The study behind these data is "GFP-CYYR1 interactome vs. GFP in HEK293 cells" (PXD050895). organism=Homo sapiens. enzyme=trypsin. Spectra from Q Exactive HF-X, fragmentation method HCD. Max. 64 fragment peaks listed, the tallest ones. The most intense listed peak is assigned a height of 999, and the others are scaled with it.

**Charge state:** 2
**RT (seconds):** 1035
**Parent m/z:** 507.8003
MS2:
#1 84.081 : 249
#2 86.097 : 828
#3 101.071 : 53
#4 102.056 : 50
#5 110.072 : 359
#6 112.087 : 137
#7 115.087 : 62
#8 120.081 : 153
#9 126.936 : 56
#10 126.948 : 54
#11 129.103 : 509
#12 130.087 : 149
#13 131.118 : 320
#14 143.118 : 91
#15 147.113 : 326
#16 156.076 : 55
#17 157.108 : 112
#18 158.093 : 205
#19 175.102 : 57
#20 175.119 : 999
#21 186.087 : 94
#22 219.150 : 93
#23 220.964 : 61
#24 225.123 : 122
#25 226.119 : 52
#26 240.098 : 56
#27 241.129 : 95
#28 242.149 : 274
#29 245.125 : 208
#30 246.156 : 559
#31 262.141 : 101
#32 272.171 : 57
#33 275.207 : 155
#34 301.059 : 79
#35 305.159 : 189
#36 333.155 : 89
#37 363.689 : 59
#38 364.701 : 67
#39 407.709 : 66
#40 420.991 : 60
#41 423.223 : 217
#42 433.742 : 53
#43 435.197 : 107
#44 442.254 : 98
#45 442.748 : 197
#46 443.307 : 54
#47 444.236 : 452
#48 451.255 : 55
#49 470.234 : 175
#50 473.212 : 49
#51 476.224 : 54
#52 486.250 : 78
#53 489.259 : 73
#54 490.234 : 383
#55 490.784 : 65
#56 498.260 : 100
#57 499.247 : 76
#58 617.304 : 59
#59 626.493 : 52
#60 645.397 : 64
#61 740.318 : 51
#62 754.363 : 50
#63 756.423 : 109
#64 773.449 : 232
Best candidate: LQQQLEKK
Chance of being right: 0.99
PTMs: none
Theoretical neutral mass: 1013.5869 Da
Intensity explained: 36%
Protein match: tRNA (guanine-N(7)-)-methyltransferase non-catalytic subunit WDR4 (WDR4, P57081)
Interpreted peaks:
mz,ion
84.081,K-NH3 immonium
86.097,L/I immonium
101.071,Q immonium
102.056,E immonium
129.103,y1-H2O
130.087,y1-NH3
147.113,y1
225.123,b2-NH3
242.149,b2
275.207,y2
442.254,y7-H2O²⁺
442.748,y7-NH3²⁺
451.255,y7²⁺
498.260,b4
499.247,int(QQLE)
645.397,y5
756.423,y6-NH3
773.449,y6